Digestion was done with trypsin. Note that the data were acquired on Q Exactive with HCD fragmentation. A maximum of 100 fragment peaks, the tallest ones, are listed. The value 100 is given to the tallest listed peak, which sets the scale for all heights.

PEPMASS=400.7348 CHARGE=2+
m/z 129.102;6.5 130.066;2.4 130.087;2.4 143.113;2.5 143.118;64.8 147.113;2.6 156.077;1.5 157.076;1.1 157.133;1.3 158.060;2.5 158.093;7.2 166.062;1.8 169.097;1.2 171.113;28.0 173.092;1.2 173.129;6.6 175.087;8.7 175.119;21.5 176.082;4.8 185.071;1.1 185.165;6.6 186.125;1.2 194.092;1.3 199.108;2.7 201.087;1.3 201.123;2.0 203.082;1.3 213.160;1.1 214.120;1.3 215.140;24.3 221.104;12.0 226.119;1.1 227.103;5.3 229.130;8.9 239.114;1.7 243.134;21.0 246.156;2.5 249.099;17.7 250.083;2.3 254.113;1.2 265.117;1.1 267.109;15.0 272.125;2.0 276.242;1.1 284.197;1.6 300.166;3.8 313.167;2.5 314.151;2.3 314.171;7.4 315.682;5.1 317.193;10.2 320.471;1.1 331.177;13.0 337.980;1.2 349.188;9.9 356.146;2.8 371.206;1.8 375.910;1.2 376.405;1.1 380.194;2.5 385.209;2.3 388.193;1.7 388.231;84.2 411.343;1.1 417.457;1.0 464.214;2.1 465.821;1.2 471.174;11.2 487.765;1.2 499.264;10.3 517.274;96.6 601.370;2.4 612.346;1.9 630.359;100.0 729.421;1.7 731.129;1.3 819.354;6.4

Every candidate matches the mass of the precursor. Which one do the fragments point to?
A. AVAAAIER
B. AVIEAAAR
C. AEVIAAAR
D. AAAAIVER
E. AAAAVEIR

B
Matched ions (b and y): 5 for A, 10 for B, 6 for C, 3 for D and 3 for E.

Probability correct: 99%
Peak labels: 143.118 a2, 158.093 y1-NH3, 171.113 b2, 173.092 int. EA-CO, 175.119 y1, 185.165 int. VI-CO, 201.087 int. EA, 213.160 int. VI, 214.120 int. AAA, 215.140 int. IE-CO, 229.130 y2-NH3, 243.134 int. IE, 246.156 y2, 254.113 int. EAA-H2O, 272.125 int. EAA, 284.197 b3, 300.166 y3-NH3, 314.171 int. IEA, 315.682 y6 2+, 317.193 y3, 371.206 y4-NH3, 385.209 int. IEAA, 388.231 y4, 499.264 y5-H2O, 517.274 y5, 612.346 y6-H2O, 630.359 y6, 729.421 y7